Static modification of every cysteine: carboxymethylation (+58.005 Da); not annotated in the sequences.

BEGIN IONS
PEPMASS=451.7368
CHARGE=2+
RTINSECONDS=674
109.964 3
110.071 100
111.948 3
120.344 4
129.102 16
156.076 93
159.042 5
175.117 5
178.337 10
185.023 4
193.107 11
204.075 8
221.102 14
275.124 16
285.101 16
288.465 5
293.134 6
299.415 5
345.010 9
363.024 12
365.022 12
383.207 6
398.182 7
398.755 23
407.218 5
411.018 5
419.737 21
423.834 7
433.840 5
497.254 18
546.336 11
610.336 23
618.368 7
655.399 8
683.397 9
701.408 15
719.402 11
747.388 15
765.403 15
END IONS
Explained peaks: 156.076 y1, 293.134 y2, 618.368 y5, 765.403 y6, 383.207 y6 2+, 285.101 b2, 398.182 b3, 497.254 b4, 610.336 b5, 747.388 b6, 275.124 y2-H2O, 701.408 y6-CH4SO, 221.102 b2-CH4SO, 546.336 b5-CH4SO, 683.397 b6-CH4SO, 719.402 a6, 419.737 p-CH4SO 2+, 110.071 imm H
Peptide: HM[+15.9949]IVIHH
Probability correct: 99%
Modifications: oxidation on M2
From protein: Semenogelin-2 (SEMG2, Q02383)
Residues: 124-130
Protein's organism: Homo sapiens
Residues the ladder does not order: none

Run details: Source species: Homo sapiens. Sample details: material: sperm; extract: acid-extracted protamines, gel bands of protamine 1 and 2. Peptides were produced with chymotrypsin as the protease. The instrument in this experiment was Orbitrap Fusion Lumos.